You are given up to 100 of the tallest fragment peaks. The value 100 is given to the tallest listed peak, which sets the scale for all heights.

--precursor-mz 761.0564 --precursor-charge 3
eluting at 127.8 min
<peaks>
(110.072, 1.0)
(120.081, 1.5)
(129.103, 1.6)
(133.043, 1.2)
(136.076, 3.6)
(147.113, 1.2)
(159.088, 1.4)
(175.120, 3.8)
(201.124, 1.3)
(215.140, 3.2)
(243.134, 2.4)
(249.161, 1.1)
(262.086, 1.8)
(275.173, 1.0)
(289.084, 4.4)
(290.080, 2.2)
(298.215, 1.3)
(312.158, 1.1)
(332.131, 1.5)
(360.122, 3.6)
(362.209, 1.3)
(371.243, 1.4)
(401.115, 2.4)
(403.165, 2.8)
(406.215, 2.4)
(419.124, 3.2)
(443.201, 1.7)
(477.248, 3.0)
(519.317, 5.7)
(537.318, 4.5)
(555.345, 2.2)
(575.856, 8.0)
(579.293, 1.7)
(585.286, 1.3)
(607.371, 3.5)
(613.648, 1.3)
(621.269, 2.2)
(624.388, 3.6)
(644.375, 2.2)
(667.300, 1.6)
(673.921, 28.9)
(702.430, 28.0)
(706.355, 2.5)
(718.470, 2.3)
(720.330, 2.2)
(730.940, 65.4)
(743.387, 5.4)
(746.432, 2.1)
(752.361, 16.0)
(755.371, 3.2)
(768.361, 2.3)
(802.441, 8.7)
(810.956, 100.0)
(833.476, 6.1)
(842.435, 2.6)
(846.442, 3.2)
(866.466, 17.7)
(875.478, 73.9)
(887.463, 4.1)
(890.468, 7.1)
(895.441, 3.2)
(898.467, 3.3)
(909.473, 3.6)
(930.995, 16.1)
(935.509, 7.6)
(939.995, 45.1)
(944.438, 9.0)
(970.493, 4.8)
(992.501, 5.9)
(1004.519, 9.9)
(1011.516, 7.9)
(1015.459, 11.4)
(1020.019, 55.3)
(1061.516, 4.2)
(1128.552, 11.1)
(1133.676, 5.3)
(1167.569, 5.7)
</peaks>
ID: LEC(+57.02)EEC(+57.02)GGPVLSVNIPRPVR (confidence 0.99)
Modified residues: carbamidomethylation on C3 and carbamidomethylation on C6
Calculated mass: 2280.1355 Da
Mass error: +5.2 ppm
Explained intensity: 73%
Bond coverage: 12 of 19
Measured neutral mass: 2280.147 Da
Annotated peaks: 133.043 [Imm-C(cam)] | 175.120 [y1] | 201.124 [int LS] | 215.140 [a2] | 243.134 [b2] | 262.086 [int EC(+57.02)-28] | 290.080 [int EC(+57.02)] | 371.243 [y3] | 401.115 [int EC(+57.02)E-18] | 403.165 [b3] | 419.124 [int EC(+57.02)E] | 519.317 [y9(2+)] | 575.856 [y10(2+)] | 607.371 [y5-17] | 624.388 [y5] | 673.921 [y12(2+)] | 702.430 [y13(2+)] | 730.940 [y14(2+)] | 755.371 [prec-17(3+)] | 802.441 [y15-17(2+)] | 810.956 [y15(2+)] | 866.466 [y16-18(2+)] | 875.478 [y16(2+)] | 930.995 [y17-18(2+)] | 939.995 [y17(2+)] | 1011.516 [y18-17(2+)] | 1020.019 [y18(2+)] | 1133.676 [y10-17]

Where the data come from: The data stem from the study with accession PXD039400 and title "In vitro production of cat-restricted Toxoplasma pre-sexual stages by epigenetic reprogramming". The study's record names Homo sapiens and Toxoplasma gondii RH. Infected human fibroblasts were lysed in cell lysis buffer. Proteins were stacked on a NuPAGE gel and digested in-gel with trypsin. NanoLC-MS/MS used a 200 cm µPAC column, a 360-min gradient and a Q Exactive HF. Experimental condition: strain: RH AP2XII-1 mAID / AP2XI-2 mAID; material: infected human foreskin fibroblast cells; genotype: AP2XII-1 and AP2XI-2 conditional double knockdown (auxin-inducible degron); treatment: indole-3-acetic acid (AP2 depletion); time: 48 h; medium: DMEM with 10% fetal bovine serum. Peptides were generated by digestion with trypsin. Measured on Q Exactive HF.